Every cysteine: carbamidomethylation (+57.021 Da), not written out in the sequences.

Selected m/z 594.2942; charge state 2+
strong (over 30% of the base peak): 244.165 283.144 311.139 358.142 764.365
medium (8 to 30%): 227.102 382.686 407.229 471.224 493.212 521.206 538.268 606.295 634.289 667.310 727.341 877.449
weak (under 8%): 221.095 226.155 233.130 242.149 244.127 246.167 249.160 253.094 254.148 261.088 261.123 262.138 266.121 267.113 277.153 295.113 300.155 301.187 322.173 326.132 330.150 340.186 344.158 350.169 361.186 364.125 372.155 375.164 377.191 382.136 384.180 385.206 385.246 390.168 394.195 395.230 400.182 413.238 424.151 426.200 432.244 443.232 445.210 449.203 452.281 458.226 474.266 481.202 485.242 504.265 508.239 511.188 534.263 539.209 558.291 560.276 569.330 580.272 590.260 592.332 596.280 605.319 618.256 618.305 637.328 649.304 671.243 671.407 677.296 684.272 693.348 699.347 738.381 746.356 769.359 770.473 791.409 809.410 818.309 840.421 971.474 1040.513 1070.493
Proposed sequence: FYLPEMYPK
Estimated confidence: very strong, 99%
PTMs: none
Formula: C59H82N10O14S
Calculated monoisotopic mass: 1186.5733 Da
Mass error: +0.5 ppm
Matched intensity: 66%
Bond coverage: 7 of 8
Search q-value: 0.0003
Observed mass: 1186.574 Da
Residues the ladder does not order: P8-K9
Annotation: [(244.17, "y(2)"), (407.23, "y(3)"), (538.27, "y(4)"), (667.31, "y(5)"), (764.37, "y(6)"), (382.69, "y(6)++"), (877.45, "y(7)"), (1040.51, "y(8)"), (311.14, "b(2)"), (226.16, "y(2)-H2O"), (261.12, "y(4)-NH3++"), (649.30, "y(5)-H2O"), (746.36, "y(6)-H2O"), (283.14, "a(2)"), (227.10, "internal PE"), (249.16, "internal YL-CO"), (261.09, "internal EM"), (277.15, "internal YL"), (295.11, "internal MY"), (340.19, "internal LPE"), (358.14, "internal PEM"), (424.15, "internal EMY"), (471.22, "internal LPEM"), (521.21, "internal PEMY"), (618.26, "internal PEMYP")]

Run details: The sample comes from Arabidopsis thaliana. Experimental condition: extract: IgG bead affinity purification, in-gel tryptic digest. The proteins underwent trypsin digestion. Instrument used: maXis.